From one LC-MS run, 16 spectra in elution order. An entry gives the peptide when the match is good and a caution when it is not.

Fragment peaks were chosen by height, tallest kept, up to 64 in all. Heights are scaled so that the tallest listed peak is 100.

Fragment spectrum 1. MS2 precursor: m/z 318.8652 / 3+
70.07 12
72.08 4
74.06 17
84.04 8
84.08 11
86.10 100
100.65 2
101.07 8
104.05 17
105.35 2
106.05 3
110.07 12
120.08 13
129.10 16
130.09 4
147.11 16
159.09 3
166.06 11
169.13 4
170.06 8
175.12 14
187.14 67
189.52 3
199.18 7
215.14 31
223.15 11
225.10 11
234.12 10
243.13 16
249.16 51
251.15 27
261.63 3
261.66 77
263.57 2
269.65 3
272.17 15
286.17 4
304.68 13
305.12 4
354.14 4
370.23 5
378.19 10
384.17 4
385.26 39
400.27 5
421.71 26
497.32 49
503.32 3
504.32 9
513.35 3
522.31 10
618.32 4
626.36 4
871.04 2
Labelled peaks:
70.07  P immonium
74.06  a1
84.04  E-H2O immonium
84.08  K-NH3 immonium
86.10  L/I immonium
175.12  y1
187.14  a2
215.14  b2
243.13  IE internal
249.16  y4²⁺
304.68  y5-H2O²⁺
370.23  y6²⁺
400.27  y3
497.32  y4
626.36  y5
Call: TIIEPPKR with an M+1 precursor
How sure: confident
Modified residues: none; Bonds covered: 5 of 7

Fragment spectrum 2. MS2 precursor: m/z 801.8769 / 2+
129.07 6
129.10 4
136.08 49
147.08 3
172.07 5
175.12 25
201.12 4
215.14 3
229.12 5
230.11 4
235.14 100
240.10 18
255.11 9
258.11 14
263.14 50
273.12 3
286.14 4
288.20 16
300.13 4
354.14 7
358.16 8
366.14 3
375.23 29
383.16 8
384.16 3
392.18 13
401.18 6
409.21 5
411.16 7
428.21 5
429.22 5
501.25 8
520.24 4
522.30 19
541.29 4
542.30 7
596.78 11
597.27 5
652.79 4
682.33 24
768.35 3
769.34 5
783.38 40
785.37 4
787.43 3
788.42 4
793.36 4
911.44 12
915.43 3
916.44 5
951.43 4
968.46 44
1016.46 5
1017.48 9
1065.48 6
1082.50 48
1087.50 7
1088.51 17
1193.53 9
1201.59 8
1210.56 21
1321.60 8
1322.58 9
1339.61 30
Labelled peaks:
136.08  Y immonium
172.07  NG internal
175.12  y1
201.12  SI internal
229.12  VE internal
230.11  QT internal
235.14  a2
240.10  EQ-H2O internal
258.11  EQ internal
263.14  b2
288.20  y2
300.13  QNG internal
375.23  y3
392.18  b3
401.18  NGQT internal
520.24  b4
522.30  y4
596.78  y10-H2O²⁺
597.27  y10-NH3²⁺
682.33  y5
783.38  y6
911.44  y7
951.43  y8-NH3
968.46  y8
1065.48  y9-NH3
1082.50  y9
1193.53  y10-NH3
1210.56  y10
1321.60  y11-H2O
1322.58  y11-NH3
1339.61  y11
Call: YVEQNGQTC[Carbamidomethyl]FSIR with an M+1 precursor
How sure: confident
Modified residues: carbamidomethylation on C9; Bonds covered: 11 of 12

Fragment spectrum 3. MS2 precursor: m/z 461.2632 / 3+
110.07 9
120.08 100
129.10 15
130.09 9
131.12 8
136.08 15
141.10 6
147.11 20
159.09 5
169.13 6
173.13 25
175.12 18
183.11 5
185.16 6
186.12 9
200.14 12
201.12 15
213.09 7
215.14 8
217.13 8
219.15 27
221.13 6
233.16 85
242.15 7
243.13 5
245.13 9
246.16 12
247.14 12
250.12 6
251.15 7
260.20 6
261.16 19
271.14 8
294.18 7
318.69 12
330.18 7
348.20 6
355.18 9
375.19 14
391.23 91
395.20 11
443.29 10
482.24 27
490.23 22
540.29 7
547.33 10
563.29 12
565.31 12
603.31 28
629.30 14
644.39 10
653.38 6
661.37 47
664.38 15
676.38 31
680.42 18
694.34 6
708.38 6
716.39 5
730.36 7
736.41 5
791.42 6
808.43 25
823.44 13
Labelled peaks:
110.07  H immonium
173.13  a2
175.12  y1
183.11  b2-H2O
201.12  b2
217.13  b4-H2O²⁺
246.16  y2
375.19  y3
490.23  y4
565.31  b5
603.31  y5
664.38  b6
716.39  y6
Call: SLLHNVLLDEAR with an M+2 precursor
How sure: confident
Modified residues: none; Bonds covered: 8 of 11

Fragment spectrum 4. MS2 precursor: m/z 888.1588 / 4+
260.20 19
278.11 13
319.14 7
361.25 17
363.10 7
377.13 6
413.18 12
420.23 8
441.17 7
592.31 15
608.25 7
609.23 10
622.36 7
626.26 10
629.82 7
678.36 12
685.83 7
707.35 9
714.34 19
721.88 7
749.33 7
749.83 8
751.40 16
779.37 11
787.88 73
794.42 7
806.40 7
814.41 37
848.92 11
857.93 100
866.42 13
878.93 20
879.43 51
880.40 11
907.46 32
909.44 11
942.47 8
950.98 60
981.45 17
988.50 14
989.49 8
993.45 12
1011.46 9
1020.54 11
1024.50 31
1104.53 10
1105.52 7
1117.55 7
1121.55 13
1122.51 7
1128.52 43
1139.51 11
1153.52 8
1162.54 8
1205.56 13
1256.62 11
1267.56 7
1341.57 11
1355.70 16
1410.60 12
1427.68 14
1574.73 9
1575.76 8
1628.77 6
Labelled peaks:
260.20  y2
278.11  b3
363.10  SDC[Carbamidomethyl] internal
413.18  a4
420.23  y3
441.17  b4
592.31  y5
608.25  b6-H2O
609.23  b6-NH3
626.26  b6
629.82  y11²⁺
678.36  y12²⁺
707.35  y6
721.88  y13²⁺
806.40  y7
814.41  y15²⁺
848.92  y16-H2O²⁺
857.93  y16²⁺
907.46  y17²⁺
942.47  y18-NH3²⁺
950.98  y18²⁺
993.45  b11-H2O
1011.46  b11
1020.54  y9
1024.50  y19²⁺
1104.53  y20²⁺
1139.51  b12
1153.52  y21-NH3²⁺
1205.56  y22²⁺
1341.57  b14
1355.70  y12
Call: GYGYGQGGGTLQSDC[Carbamidomethyl]FSVSGQSPHTTLVDTAC[Carbamidomethyl]IK with an M+1 precursor
How sure: confident
Modified residues: carbamidomethylation on C15 and carbamidomethylation on C32; Bonds covered: 20 of 33

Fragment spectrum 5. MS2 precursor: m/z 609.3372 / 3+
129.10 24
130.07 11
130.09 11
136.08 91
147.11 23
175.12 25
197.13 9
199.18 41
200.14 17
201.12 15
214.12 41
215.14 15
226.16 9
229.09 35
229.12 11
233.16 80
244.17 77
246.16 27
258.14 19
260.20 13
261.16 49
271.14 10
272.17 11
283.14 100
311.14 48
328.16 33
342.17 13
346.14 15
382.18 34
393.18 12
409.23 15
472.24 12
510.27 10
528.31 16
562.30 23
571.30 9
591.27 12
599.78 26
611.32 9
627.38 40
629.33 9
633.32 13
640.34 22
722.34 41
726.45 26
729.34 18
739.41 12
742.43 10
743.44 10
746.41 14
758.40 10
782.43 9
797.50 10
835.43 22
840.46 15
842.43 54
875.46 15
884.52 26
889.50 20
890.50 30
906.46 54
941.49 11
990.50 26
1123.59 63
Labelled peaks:
129.10  y1-H2O
130.09  y1-NH3
147.11  y1
226.16  y2-H2O
244.17  y2
258.14  VSA internal
271.14  VNG internal
472.24  VEKD internal
528.31  y5
627.38  y6
640.34  b13-H2O²⁺
726.45  y7
729.34  b7
797.50  y8
842.43  b8
884.52  y9
941.49  b9
Call: AAVEKDDLVSAVVNGIPK with an M+1 precursor
How sure: probable
Modified residues: none; Bonds covered: 9 of 17

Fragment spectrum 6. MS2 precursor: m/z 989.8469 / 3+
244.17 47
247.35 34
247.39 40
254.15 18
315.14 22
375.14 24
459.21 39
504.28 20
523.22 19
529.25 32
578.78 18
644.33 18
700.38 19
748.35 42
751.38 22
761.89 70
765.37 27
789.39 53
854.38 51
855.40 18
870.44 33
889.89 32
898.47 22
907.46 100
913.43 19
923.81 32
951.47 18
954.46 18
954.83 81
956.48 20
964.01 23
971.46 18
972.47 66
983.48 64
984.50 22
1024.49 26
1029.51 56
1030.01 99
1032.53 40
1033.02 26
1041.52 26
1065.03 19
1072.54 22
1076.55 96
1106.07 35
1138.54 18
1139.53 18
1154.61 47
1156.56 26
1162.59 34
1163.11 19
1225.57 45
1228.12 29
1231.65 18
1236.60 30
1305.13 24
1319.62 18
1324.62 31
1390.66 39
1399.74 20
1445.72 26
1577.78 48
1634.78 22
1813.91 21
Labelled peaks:
748.35  y7
761.89  y15²⁺
907.46  y18²⁺
964.01  y19²⁺
1032.53  y20²⁺
1041.52  b8
1106.07  y21²⁺
1154.61  b9
1231.65  y12
1813.91  y18
Call: VIWQMVFHIPGHPGHGSLLLENTAGEK
How sure: possible

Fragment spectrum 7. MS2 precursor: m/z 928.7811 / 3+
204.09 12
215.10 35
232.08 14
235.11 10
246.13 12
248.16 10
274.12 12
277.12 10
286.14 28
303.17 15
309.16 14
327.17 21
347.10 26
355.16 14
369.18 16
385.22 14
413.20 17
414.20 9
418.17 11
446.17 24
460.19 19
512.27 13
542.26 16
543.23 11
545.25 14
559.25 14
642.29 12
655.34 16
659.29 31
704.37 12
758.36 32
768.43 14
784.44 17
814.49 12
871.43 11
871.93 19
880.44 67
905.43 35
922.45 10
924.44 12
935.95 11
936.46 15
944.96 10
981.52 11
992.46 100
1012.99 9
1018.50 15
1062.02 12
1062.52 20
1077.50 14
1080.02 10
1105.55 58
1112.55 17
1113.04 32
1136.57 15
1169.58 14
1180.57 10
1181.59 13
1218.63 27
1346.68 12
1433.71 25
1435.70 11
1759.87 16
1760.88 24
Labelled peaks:
215.10  b2
232.08  AC[Carbamidomethyl] internal
235.11  SF internal
246.13  C[Carbamidomethyl]L-CO internal
248.16  y2
274.12  C[Carbamidomethyl]L internal
277.12  FE internal
286.14  b3
309.16  PTQ-H2O internal
327.17  PTQ internal
347.10  DAC[Carbamidomethyl] internal
385.22  y3
414.20  PTQS internal
418.17  a4
446.17  b4
460.19  DAC[Carbamidomethyl]L internal
542.26  PTQSQ internal
545.25  y4
559.25  b5
642.29  b6-H2O
655.34  PTQSQL internal
659.29  y5
758.36  y6
871.43  y15-H2O²⁺
871.93  y15-NH3²⁺
880.44  y15²⁺
905.43  y7
935.95  y16-H2O²⁺
936.46  y16-NH3²⁺
944.96  y16²⁺
992.46  y8
1018.50  y17²⁺
1062.02  y18²⁺
1062.52  y18²⁺ M+1
1105.55  y9
1112.55  y19²⁺
1218.63  y10
1346.68  y11
1433.71  y12
1759.87  y15
1760.88  y15 M+1
Call: VDAC[Carbamidomethyl]LTSFEPTQSQLISFVNC[Carbamidomethyl]HTK with an M+2 precursor
How sure: confident
Modified residues: carbamidomethylation on C4 and carbamidomethylation on C21; Bonds covered: 19 of 23

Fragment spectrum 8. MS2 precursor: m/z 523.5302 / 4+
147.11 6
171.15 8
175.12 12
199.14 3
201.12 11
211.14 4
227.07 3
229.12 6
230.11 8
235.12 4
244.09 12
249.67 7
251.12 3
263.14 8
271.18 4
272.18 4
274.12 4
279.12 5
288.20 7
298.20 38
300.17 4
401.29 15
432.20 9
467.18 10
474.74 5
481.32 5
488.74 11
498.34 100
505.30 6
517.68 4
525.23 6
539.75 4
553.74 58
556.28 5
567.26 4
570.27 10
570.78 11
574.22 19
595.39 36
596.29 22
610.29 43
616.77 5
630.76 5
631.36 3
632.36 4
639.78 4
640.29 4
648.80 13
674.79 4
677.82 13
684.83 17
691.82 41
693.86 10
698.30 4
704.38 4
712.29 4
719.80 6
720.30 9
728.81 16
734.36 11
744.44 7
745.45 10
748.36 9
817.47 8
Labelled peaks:
175.12  y1
211.14  LP internal
227.07  b2-NH3
235.12  PH internal
244.09  b2
249.67  y4²⁺
271.18  y2-NH3
288.20  y2
298.20  y5²⁺
401.29  y3
481.32  y4-NH3
498.34  y4
525.23  b8²⁺
553.74  b9²⁺
595.39  y5
610.29  b10²⁺
691.82  b11²⁺
748.36  b12²⁺
Call: DQPHWTFHGIYLPPLLR with an M+1 precursor
How sure: confident
Modified residues: none; Bonds covered: 10 of 16

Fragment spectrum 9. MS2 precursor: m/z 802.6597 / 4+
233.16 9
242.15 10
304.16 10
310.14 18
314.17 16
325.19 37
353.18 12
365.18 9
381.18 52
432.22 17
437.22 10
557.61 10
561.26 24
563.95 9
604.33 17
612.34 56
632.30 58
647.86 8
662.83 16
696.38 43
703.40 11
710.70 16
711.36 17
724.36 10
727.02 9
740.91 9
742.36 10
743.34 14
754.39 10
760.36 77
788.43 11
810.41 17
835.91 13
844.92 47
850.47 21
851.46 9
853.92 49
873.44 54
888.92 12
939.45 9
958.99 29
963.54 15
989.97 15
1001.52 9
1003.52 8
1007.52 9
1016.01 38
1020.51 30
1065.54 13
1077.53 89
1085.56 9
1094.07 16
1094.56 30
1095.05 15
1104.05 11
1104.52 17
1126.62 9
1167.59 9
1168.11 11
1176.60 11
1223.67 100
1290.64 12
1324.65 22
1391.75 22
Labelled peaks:
242.15  LQ internal
304.16  y2
325.19  PLN internal
432.22  y3
437.22  y7²⁺
561.26  y4
632.30  y5
662.83  b12²⁺
710.70  b20³⁺
711.36  b13²⁺
742.36  y6-H2O
743.34  y6-NH3
760.36  y6
810.41  b15²⁺
835.91  y15-H2O²⁺
844.92  y15²⁺
853.92  b16²⁺
873.44  y7
958.99  b18²⁺
1001.52  b9
1007.52  b19-NH3²⁺
1016.01  b19²⁺
1020.51  y8
1065.54  b20²⁺
1077.53  y9
1085.56  b21-NH3²⁺
1094.07  b21²⁺
1094.56  y20-H2O²⁺
1095.05  y20-NH3²⁺
1167.59  b22²⁺
1176.60  y10
1290.64  y11
1324.65  b12
Call: KLDDLMATIGHEPPTSPLNVGFLQAEQER with an M+1 precursor
How sure: confident
Modified residues: none; Bonds covered: 16 of 28

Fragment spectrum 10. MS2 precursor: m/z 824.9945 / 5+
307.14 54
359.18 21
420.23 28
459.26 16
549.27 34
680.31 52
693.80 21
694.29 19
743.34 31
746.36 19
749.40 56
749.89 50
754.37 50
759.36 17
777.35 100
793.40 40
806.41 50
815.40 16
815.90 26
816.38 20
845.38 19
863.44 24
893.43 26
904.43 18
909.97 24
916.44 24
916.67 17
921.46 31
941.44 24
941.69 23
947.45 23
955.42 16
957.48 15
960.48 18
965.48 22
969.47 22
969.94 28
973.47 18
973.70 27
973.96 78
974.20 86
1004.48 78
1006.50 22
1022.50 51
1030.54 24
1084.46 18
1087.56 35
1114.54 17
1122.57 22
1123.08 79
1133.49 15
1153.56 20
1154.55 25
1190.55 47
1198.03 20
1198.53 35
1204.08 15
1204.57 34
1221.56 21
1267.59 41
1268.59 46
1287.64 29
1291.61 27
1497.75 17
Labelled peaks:
359.18  b3
746.36  y6
749.40  y13²⁺
806.41  y14²⁺
893.43  y7
1122.57  y19²⁺
1123.08  y19²⁺ M+1
1133.49  b19²⁺
1198.03  b20²⁺
1198.53  b20²⁺ M+1
1204.08  y20²⁺
1204.57  y20²⁺ M+1
1287.64  y11
1497.75  y13
Call: NIMVSDFDHFVNHGVYFNEEINPLSGHLFNLEDQK with an M+2 precursor
How sure: probable
Modified residues: none; Bonds covered: 10 of 34

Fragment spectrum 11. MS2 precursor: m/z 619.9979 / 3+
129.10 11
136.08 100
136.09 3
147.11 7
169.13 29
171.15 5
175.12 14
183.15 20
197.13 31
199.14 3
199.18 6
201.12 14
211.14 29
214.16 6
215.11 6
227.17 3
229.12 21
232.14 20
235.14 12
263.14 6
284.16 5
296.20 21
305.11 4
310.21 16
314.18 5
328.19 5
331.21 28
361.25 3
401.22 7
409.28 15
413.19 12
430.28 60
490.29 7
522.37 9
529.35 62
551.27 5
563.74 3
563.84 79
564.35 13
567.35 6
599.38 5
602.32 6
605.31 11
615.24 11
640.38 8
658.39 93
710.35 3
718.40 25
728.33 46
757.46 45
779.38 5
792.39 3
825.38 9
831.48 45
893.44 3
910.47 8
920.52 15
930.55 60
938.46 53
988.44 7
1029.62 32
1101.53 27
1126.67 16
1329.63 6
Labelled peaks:
136.08  Y immonium
171.15  VV-CO internal
175.12  y1
183.15  IP-CO internal
199.14  VV internal
201.12  VE-CO internal
211.14  IP internal
215.11  y2-NH3
229.12  VE internal
232.14  y2
235.14  YV-CO internal
263.14  YV internal
314.18  y3-NH3
328.19  VEV internal
331.21  y3
413.19  b7²⁺
430.28  y4
529.35  y5
551.27  b9²⁺
602.32  PLYVE internal
615.24  b5
640.38  y6-H2O
658.39  y6
728.33  b6
757.46  y7
825.38  b7
910.47  a8
920.52  y8
938.46  b8
1101.53  b9
1329.63  b11
Call: C[Pyro-carbamidomethyl]VEKDIPLYVEVVVGR
How sure: likely

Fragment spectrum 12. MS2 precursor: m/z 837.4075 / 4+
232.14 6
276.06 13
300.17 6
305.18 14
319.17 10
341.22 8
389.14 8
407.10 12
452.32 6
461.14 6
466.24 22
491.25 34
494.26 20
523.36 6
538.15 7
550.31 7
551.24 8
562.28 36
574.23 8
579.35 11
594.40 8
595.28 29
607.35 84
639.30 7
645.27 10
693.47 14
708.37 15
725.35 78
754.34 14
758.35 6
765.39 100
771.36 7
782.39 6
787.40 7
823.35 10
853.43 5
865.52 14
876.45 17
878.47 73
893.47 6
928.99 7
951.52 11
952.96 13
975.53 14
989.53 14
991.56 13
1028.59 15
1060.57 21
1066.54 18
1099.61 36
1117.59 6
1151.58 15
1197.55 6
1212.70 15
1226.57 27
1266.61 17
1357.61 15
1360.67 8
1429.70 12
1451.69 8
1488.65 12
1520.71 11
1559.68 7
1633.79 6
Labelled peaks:
305.18  y3
407.10  MC[Carbamidomethyl]D internal
452.32  b4
491.25  y5
523.36  b5
538.15  MMC[Carbamidomethyl]D internal
550.31  b11²⁺
562.28  y6
594.40  b6
693.47  b7
725.35  y7
865.52  b9
893.47  b18²⁺
928.99  b19²⁺
951.52  y9
1028.59  b10
1066.54  y10
1099.61  b11
1197.55  b23²⁺
1212.70  b12
1226.57  y11
1357.61  y12
1488.65  y13
1520.71  b29²⁺
1559.68  y14
Call: KPLIAAVN[Deamidated]GYALGGGC[Carbamidomethyl]ELAMMC[Carbamidomethyl]DIIYAGESAK with an M+2 precursor
How sure: probable
Modified residues: deamidation on N8, carbamidomethylation on C16 and carbamidomethylation on C22; Bonds covered: 18 of 31

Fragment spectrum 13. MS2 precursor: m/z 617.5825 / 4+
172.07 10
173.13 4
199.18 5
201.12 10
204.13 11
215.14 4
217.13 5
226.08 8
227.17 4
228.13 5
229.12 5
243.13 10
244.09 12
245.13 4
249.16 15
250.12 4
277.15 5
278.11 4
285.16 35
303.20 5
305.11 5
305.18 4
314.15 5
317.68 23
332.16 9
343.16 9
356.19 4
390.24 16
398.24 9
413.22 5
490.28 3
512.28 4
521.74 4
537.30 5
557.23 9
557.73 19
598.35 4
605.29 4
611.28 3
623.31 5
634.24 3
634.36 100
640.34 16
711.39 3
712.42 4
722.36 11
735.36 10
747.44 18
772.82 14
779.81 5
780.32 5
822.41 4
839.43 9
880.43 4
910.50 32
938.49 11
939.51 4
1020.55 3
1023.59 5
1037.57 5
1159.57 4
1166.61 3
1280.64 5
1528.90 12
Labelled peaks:
172.07  b2
199.18  IL-CO internal
201.12  VE-CO internal
204.13  y2
217.13  PF-CO internal
226.08  EN-H2O internal
227.17  IL internal
228.13  LN internal
229.12  VE internal
244.09  EN internal
245.13  PF internal
249.16  YL-CO internal
250.12  NY-CO internal
277.15  YL internal
278.11  NY internal
285.16  b3
303.20  y3
314.15  PFS-H2O internal
317.68  y6²⁺
332.16  PFS internal
343.16  VEN internal
356.19  LNQ internal
390.24  y4
398.24  b4
512.28  b5
537.30  y5
623.31  b6-NH3
634.36  y6
640.34  b6
747.44  y7
822.41  b8-NH3
839.43  b8
910.50  y8
938.49  b9
1020.55  b10-NH3
1023.59  y9
1037.57  b10
1166.61  b11
1280.64  b12
Call: NGILNQAQVVENYLYIPFSVGK with an M+1 precursor
How sure: confident
Modified residues: none; Bonds covered: 18 of 21

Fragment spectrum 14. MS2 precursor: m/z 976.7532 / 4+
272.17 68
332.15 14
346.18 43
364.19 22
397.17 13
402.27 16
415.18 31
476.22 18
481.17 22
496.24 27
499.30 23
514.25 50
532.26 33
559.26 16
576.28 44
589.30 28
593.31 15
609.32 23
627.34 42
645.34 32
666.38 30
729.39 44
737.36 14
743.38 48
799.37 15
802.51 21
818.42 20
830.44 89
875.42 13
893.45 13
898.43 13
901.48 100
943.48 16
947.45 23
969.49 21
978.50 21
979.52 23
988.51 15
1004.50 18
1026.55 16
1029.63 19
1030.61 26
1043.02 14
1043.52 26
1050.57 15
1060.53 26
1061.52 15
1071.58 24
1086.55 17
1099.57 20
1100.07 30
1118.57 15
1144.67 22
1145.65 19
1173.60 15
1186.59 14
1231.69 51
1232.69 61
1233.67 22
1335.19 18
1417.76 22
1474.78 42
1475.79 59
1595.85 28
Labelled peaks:
272.17  y2
332.15  b3
415.18  b4-H2O
476.22  PSQY internal
499.30  y4
514.25  b5-H2O
532.26  b5
589.30  PSQYI internal
627.34  b6-H2O
645.34  b6
729.39  y6
830.44  y7
893.45  y16²⁺
901.48  y8
978.50  y18²⁺
1043.02  y19²⁺
1043.52  y19²⁺ M+1
1071.58  y10
1086.55  y29³⁺
1099.57  y20²⁺
1100.07  y20²⁺ M+1
1186.59  y11
1335.19  y24²⁺
Call: TETTVLPSQYITQEIIEAVVDKQEDGIATTENIPR with an M+2 precursor
How sure: probable
Also possible: TETTVLPSQ[Deamidated]YITQEIIEAVVDKQEDGIATTENIPR with an M+1 precursor [unlikely]
Modified residues: none; Bonds covered: 15 of 34

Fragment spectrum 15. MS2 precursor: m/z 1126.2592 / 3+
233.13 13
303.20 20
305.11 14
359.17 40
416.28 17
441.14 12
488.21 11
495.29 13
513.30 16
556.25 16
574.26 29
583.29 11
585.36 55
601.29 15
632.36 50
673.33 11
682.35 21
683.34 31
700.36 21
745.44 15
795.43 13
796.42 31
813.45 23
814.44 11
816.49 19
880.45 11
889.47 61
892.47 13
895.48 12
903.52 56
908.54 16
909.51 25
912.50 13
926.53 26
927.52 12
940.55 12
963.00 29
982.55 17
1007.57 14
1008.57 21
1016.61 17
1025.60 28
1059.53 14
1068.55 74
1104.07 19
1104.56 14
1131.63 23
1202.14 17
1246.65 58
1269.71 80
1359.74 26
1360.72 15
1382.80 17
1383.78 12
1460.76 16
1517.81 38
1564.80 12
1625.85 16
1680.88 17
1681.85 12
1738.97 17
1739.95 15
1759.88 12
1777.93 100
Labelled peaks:
303.20  y3
359.17  PNF internal
416.28  y4
583.29  b6-H2O
601.29  b6
632.36  y6
682.35  b7-H2O
683.34  b7-NH3
700.36  b7
745.44  y7
795.43  b8-H2O
796.42  b8-NH3
813.45  b8
816.49  y8
880.45  y17-H2O²⁺
889.47  y17²⁺
903.52  y9
909.51  b9-NH3
926.53  b9
963.00  y18²⁺
1008.57  b10-NH3
1016.61  y10
1025.60  b10
1059.53  y20-H2O²⁺
1068.55  y20²⁺
1104.07  y21²⁺
1131.63  y11
1246.65  y12
1359.74  y13
1517.81  y15
1680.88  y16
1759.88  y17-H2O
1777.93  y17
Call: AINSNTVLLVGSAPNFPYGTIDDISAISELGVK with an M+1 precursor
How sure: confident
Modified residues: none; Bonds covered: 21 of 32

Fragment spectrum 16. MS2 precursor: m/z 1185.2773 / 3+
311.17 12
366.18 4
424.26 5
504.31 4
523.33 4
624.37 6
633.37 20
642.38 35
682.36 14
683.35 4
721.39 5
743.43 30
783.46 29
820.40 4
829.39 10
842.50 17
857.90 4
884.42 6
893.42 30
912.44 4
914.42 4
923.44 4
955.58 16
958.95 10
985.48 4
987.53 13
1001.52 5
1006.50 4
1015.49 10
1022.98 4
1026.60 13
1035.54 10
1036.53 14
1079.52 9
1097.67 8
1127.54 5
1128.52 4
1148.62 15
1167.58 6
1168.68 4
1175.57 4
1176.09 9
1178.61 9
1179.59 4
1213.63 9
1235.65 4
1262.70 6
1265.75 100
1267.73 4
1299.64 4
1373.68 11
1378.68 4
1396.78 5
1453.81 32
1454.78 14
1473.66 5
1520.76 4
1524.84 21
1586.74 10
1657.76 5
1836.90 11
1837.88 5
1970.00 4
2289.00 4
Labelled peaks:
311.17  PAAA internal
523.33  PAAALV internal
624.37  y6-H2O
633.37  y13²⁺
642.38  y6
743.43  y7
820.40  b15-H2O²⁺
829.39  b15²⁺
842.50  y8
884.42  b17-H2O²⁺
893.42  b17²⁺
955.58  y9
958.95  b18²⁺
1015.49  b19²⁺
1026.60  y10
1079.52  b21²⁺
1097.67  y11
1168.68  y12
1179.59  p-NH3³⁺
1265.75  y13
1396.78  y14
1453.81  y15
1473.66  b13
1524.84  y16
1586.74  b14
1657.76  b15
Call: FADEN[Deamidated]GYNHPLTLLAAGMIAGMPAAALVTPADVIK
How sure: possible
Also possible: FADENGYN[Deamidated]HPLTLLAAGMIAGMPAAALVTPADVIK [unlikely]

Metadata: Sample organism: Psylliodes chrysocephalus. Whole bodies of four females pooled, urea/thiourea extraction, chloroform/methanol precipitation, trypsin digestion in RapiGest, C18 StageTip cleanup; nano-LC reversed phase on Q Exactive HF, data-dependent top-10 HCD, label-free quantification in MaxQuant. Conditions of this sample: material: whole body, adult females (pool of 4). The protein sample was treated with trypsin for digestion. Frag. method: HCD.